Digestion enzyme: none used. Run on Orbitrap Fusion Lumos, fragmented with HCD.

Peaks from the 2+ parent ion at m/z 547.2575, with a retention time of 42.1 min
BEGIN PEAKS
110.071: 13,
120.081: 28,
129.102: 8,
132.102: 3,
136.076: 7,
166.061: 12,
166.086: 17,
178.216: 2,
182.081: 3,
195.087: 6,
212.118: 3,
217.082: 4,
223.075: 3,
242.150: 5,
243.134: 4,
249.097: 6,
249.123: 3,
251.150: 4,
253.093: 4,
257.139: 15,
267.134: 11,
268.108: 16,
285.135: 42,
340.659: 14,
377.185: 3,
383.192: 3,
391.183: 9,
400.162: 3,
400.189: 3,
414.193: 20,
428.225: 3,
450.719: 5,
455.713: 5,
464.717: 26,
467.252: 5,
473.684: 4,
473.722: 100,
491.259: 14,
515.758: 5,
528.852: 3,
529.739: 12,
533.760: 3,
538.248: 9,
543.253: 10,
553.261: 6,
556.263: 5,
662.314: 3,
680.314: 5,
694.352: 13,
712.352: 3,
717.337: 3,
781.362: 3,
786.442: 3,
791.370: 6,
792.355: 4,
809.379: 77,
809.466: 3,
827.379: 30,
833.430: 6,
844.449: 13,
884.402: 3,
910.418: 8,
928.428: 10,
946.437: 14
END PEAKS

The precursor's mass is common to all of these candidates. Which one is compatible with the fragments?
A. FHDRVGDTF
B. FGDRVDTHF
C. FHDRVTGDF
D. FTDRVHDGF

FHDRVGDTF, candidate A.

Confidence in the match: 99%
Explained peaks: 473.722 y8++; 809.379 y7; 285.135 b2; 827.379 b7; 120.081 F immonium; 464.717 b8++; 414.193 b7++; 166.086 y1; 257.139 a2; 946.437 y8; 694.352 y6; 110.071 H immonium; 267.134 y2; 928.428 b8; 538.248 y5; 910.418 b8-H2O; 791.370 y7-H2O; 455.713 b8-H2O++; 556.263 b4; 217.082 internal-DT; 253.093 internal-HD; 792.355 y7-NH3; 400.162 b3; 712.352 b6; 249.123 y2-H2O; 428.225 internal-DRVG